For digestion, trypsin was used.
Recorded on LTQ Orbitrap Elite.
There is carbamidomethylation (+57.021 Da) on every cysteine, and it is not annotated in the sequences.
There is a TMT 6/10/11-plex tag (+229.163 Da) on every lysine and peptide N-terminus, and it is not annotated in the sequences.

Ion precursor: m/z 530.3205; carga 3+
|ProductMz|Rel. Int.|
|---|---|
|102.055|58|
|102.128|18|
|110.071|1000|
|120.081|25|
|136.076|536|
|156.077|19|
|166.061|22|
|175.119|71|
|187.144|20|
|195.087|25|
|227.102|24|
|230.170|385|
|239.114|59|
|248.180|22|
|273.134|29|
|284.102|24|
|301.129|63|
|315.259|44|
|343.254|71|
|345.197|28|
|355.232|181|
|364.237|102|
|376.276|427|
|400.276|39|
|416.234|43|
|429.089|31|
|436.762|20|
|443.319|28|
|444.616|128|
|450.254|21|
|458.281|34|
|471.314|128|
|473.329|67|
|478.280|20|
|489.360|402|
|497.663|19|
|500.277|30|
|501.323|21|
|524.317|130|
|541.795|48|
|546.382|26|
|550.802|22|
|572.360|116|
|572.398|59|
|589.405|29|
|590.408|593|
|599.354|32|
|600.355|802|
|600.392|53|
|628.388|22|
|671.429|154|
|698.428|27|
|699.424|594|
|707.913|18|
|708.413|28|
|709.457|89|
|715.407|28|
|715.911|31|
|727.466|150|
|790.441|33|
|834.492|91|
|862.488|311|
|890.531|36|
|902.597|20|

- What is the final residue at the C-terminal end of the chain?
  Lysine, K.

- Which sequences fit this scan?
  1. LGAEVYHTLK (very high)

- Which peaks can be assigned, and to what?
  376.276 [y1 +K] | 489.360 [y2 +L] | 590.408 [y3 +T] | 727.466 [y4 +H] | 364.237 [y4(2+)] | 890.531 [y5 +Y] | 343.254 [b1 +L] | 400.276 [b2 +G] | 471.314 [b3 +A] | 600.355 [b4 +E] | 699.424 [b5 +V] | 862.488 [b6 +Y] | 500.277 [b7(2+) +H] | 550.802 [b8(2+) +T] | 572.398 [y3-18] | 709.457 [y4-18] | 355.232 [y4-18(2+)] | 436.762 [y5-18(2+)] | 541.795 [b8-18(2+)] | 315.259 [a1] | 443.319 [a3] | 572.360 [a4] | 671.429 [a5] | 834.492 [a6] | 524.317 [precursor-18(3+)] | 239.114 [int. HT] | 273.134 [int. YH-28] | 301.129 [int. YH] | 102.055 [imm. E] | 110.071 [imm. H] | 136.076 [imm. Y] | 230.170 [whole tag]

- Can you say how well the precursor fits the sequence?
  m/z (calc) = 530.3203; error = +0.4 ppm.

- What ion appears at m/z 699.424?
  m/z 699.424 is assigned as b5, that is, the first 5 residues (LGAEV), charge 1+.